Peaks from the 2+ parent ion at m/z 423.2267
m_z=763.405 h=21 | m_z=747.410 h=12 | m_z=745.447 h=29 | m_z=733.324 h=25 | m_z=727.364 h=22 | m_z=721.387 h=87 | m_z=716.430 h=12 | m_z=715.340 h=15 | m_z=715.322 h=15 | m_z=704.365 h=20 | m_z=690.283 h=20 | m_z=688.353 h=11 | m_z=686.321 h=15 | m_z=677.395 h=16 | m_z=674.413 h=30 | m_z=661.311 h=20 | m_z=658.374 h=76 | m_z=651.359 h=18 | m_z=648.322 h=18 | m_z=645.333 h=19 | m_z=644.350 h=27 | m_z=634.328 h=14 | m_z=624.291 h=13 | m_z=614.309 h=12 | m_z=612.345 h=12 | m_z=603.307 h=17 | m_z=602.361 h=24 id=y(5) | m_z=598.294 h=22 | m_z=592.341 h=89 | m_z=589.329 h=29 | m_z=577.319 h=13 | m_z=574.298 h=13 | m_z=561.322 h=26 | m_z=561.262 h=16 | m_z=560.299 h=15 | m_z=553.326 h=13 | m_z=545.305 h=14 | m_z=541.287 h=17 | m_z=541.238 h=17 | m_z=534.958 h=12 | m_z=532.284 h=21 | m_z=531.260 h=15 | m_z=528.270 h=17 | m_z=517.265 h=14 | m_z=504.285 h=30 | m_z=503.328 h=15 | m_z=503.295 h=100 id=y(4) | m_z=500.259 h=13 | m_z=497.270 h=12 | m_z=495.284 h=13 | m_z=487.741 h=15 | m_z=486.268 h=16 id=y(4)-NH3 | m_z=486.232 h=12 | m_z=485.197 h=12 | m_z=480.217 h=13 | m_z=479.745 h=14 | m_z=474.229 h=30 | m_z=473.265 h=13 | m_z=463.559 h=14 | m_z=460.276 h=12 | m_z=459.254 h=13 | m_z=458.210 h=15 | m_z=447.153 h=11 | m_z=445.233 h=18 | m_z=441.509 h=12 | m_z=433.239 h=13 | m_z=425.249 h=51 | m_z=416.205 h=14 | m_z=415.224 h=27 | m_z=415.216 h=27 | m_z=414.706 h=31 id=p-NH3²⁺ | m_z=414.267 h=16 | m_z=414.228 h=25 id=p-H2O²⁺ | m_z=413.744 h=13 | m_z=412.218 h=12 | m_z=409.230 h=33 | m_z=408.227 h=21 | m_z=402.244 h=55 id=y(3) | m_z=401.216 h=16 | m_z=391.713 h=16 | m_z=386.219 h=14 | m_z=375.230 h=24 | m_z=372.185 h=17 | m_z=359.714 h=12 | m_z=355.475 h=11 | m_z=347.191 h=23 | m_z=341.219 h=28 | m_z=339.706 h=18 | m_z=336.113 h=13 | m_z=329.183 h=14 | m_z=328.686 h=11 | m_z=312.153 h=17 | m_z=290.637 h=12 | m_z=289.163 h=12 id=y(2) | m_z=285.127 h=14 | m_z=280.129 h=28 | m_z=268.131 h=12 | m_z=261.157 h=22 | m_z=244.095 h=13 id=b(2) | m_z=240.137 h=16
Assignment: ENVTINR (confidence 90%)
Modifications: none; Formula: C34H60N12O13; Calculated monoisotopic mass: 844.4403 Da; Error: -1.7 ppm; Share of listed intensity explained: 13%; Bond coverage: 4 of 6; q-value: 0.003; From protein: Acyl-ACP--UDP-N-acetylglucosamine O-acyltransferase (lpxA, A0A5C6KTL6); Protein positions: 88-94; Organism: Phocaeicola dorei; Observed mass: 844.439 Da; Order not fixed by the main ion series: E1-N2, N6-R7

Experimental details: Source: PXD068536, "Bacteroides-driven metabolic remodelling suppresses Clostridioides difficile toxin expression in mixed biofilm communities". Material from Phocaeicola dorei CL02T00C15 was analysed. Recorded for this sample: strain: CL02T00C15; medium: SAB+ broth. Proteolysis was carried out with trypsin. Instrument | timsTOF Pro.